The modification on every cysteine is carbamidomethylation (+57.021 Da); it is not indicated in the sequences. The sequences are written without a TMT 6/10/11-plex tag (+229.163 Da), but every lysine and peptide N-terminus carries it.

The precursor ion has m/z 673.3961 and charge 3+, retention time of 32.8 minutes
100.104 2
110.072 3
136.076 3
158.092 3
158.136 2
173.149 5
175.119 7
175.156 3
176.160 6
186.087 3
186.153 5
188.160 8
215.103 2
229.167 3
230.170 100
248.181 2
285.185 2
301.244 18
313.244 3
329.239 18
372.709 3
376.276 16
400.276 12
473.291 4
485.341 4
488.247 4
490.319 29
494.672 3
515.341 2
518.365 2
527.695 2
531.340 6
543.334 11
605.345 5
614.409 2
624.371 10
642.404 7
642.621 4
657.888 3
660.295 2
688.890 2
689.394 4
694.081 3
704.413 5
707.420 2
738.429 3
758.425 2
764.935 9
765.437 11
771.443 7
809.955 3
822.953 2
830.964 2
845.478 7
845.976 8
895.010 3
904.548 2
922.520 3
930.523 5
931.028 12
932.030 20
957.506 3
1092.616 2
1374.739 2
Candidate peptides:
  VAE(me)VEGEKVDNK, probability 90%
PTMs: methylation on E3; Theoretical neutral mass: 2017.1664 Da; Precursor error: +0.0 ppm; Cleavages seen: 10 of 11; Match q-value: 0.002; Protein match: Mitochondrial proton/calcium exchanger protein (Letm1, Q9Z2I0); Protein's organism: Mus musculus; Residues the ladder does not order: G6-E7
Ions assigned: internal AE(me) (215.103), cleaved tag (230.170), a1 (301.244), b1 (329.239), y1 (376.276), b2 (400.276), y2-17 (473.291), y2 (490.319), a3 (515.341), y5^2 (531.340), b3 (543.334), y3 (605.345), a4 (614.409), y7^2 (624.371), b4 (642.404), b8^2 (657.888), y8^2 (688.890), y8^2 M+1 (689.394), y4 (704.413), b9^2 (707.420), y9^2 (738.429), b10^2 (764.935), b10^2 M+1 (765.437), b5 (771.443), y10^2 (809.955), y11^2 (845.478), y11^2 M+1 (845.976), b7 (957.506)

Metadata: Species: Mus musculus. Conditions of this sample: strain: C57BL/6 background; material: tibialis anterior muscle; health: mixed: healthy and Duchenne muscular dystrophy models; multiplexed genotypes: wild type, mdx, mdx52 (3 mice each); fraction: IEF fraction 65. Peptides were produced with trypsin as the protease. The mass spectrometer used was Q Exactive, with HCD as the fragmentation method.